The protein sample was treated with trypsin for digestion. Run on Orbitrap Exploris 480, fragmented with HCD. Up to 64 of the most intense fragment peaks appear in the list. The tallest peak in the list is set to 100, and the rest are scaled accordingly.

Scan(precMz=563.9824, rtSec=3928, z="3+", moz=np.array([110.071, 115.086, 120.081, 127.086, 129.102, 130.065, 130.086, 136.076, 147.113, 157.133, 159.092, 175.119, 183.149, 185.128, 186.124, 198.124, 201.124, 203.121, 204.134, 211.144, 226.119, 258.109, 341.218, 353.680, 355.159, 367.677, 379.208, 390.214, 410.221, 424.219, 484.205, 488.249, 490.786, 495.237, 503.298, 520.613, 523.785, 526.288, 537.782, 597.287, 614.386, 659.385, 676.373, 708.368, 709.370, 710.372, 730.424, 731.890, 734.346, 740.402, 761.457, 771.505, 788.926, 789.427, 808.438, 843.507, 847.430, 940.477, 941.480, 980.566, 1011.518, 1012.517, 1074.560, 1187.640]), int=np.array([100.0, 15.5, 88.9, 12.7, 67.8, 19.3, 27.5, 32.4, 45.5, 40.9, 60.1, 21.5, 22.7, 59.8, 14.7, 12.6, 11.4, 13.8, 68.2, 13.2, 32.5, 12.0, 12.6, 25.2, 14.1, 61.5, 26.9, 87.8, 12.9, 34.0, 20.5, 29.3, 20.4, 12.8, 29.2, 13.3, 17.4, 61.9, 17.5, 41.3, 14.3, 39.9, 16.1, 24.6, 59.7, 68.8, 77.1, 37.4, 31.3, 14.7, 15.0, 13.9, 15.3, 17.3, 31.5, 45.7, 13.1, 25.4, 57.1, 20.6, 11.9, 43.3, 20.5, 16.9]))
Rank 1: LPQEELHLAGVIWGK
Confidence: 99%
Modifications: none
Explained intensity: 65%
Cleavages seen: 12 of 14
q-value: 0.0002
Observed mass: 1688.925 Da
Interpreted peaks:
mz,ion
110.071,imm. H
129.102,y1-H2O
130.086,y1-NH3
147.113,y1
157.133,internal LA-CO
159.092,imm. W
183.149,a2
185.128,internal LA
186.124,y2-H2O
198.124,internal PQ-CO
204.134,y2
211.144,b2
226.119,internal PQ
258.109,internal QE
341.218,internal LAGV
355.159,internal PQE
379.208,internal HLAG
390.214,y3
424.219,b7^2+
484.205,internal PQEE
490.786,y9^2+
503.298,y4
526.288,y14^3+
597.287,b5
659.385,y6
676.373,y12^2+
710.372,b6
730.424,y7
731.890,y13-NH3^2+
734.346,internal PQEELH
740.402,y13^2+
788.926,y14^2+
789.427,y14^2+ isotope
843.507,y8
847.430,b7
980.566,y9
1187.640,b11